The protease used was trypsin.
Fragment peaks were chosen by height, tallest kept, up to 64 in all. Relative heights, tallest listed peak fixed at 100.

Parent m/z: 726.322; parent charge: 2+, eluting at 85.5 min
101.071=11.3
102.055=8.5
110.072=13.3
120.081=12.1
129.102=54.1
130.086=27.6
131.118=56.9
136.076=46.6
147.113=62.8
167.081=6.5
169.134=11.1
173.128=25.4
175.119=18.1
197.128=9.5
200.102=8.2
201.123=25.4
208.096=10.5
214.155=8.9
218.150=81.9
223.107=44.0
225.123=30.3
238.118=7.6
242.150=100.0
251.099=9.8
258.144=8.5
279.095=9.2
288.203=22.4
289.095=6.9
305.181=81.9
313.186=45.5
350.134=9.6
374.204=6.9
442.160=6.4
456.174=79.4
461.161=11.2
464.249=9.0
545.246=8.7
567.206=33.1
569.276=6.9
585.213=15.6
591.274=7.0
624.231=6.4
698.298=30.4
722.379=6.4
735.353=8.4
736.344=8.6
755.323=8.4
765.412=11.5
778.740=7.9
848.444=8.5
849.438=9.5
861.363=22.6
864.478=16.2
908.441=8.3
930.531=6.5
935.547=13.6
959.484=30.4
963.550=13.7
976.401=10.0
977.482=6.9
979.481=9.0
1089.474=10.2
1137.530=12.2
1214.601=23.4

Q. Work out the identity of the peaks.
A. [(147.113, "y1 +K"), (218.150, "y2 +A"), (305.181, "y3 +S"), (456.174, "y4 +C(+47.98)"), (585.213, "y5 +E"), (698.298, "y6 +L"), (861.363, "y7 +Y"), (242.150, "b2 +IQ"), (313.186, "b3 +A"), (591.274, "b5 +YD"), (129.102, "y1-H2O"), (130.086, "y1-NH3"), (201.123, "y2-NH3"), (567.206, "y5-H2O"), (225.123, "b2-NH3"), (214.155, "a2"), (200.102, "internal QA"), (279.095, "internal YD"), (350.134, "internal AYD"), (442.160, "internal YDY"), (101.071, "imm(Q)"), (102.055, "imm(E)"), (136.076, "imm(Y)")]

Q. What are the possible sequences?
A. IQAYDYLEC(+47.98)SAK
P(correct): 0.90

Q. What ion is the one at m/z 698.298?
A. The peak at m/z 698.298 comes from y6, that is, the last 6 residues (LECSAK), charge 1+.

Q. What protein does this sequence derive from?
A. Rho-related GTP-binding protein RhoB (Rhob, P62746), residues 151 to 162.

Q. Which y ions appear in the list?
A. y1, y2, y3, y4, y5, y6 and y7.